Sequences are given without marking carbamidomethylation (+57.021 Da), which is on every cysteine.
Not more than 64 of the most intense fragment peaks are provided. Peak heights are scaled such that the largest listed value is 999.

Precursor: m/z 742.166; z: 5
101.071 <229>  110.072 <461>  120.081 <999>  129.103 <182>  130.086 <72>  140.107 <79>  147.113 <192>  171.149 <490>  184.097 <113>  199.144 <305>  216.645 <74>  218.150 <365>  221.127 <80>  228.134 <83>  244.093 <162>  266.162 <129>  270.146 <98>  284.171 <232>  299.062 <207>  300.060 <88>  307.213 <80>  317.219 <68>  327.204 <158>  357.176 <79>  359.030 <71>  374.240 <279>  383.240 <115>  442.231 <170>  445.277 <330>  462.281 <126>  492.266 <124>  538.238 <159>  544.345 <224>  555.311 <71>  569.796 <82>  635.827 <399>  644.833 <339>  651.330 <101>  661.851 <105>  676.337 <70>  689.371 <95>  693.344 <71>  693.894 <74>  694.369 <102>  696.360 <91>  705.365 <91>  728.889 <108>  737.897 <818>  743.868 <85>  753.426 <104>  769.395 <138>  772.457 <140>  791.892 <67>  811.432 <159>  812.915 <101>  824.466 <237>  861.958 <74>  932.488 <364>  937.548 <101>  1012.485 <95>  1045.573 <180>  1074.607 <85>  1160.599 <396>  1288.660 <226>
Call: KPVHPNDHVNK(+100.02)SQSSNDTFPTAMHIAAAVEVHK, probability 0.85
Elemental formula: C160H248N48O52S; Protein match: Fumarate hydratase, mitochondrial (Fh, P97807); Residues: 170-202; Observed mass: 3705.794 Da
Fragment annotation:
- 147.113: y1
- 284.171: y2
- 383.240: y3
- 228.134: y6³⁺
- 753.426: y7
- 824.466: y8
- 937.548: y9
- 1074.607: y10
- 689.371: y13²⁺
- 737.897: y14²⁺
- 492.266: y14³⁺
- 811.432: y15²⁺
- 861.958: y16²⁺
- 651.330: y18³⁺
- 462.281: b4
- 569.796: b10²⁺
- 129.103: y1-H2O
- 130.086: y1-NH3
- 266.162: y2-H2O
- 728.889: y14-H2O²⁺
- 307.213: b3-H2O
- 270.146: internal PTA
- 327.204: internal IAAA
- 442.231: internal VNK(+100.02)
- 101.071: immonium Q
- 110.072: immonium H
- 120.081: immonium F

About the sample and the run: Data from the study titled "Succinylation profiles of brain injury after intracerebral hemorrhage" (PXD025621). The analysed material came from Mus musculus. Sample conditions: strain: C57BL/6; material: brain tissue; treatment: sham (saline injection); time: 3 days after surgery; extract: succinyllysine-enriched peptides. Proteins were subjected to digestion with trypsin. The mass spectrometer used was Q Exactive HF, with HCD as the fragmentation method.